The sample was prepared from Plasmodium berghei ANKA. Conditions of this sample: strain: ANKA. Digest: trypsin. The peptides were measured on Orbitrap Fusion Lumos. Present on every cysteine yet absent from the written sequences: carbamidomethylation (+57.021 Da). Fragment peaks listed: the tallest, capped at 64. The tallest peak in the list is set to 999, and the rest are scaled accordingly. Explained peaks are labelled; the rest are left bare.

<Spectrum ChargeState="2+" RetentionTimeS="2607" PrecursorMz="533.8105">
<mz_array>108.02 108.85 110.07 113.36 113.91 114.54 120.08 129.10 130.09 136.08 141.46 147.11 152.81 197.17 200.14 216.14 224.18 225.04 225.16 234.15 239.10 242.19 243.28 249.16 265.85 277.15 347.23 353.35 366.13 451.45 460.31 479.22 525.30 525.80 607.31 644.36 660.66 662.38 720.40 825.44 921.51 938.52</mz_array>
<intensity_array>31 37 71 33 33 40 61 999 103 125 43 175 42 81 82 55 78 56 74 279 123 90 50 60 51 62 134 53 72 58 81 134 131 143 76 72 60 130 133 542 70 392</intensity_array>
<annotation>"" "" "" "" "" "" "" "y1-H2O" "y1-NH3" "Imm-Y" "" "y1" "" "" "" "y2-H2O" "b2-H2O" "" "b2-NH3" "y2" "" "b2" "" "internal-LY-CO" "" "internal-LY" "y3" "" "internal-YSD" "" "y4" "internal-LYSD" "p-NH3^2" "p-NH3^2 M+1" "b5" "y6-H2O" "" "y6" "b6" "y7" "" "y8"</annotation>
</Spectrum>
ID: KLYSDILSK [very high]
Formula: C49H83N11O15
Calculated monoisotopic mass: 1065.6070 Da
Error: -0.5 ppm
Bonds covered: 7 of 8
Taxon: Plasmodium berghei
Stretches of unproven order: S4-D5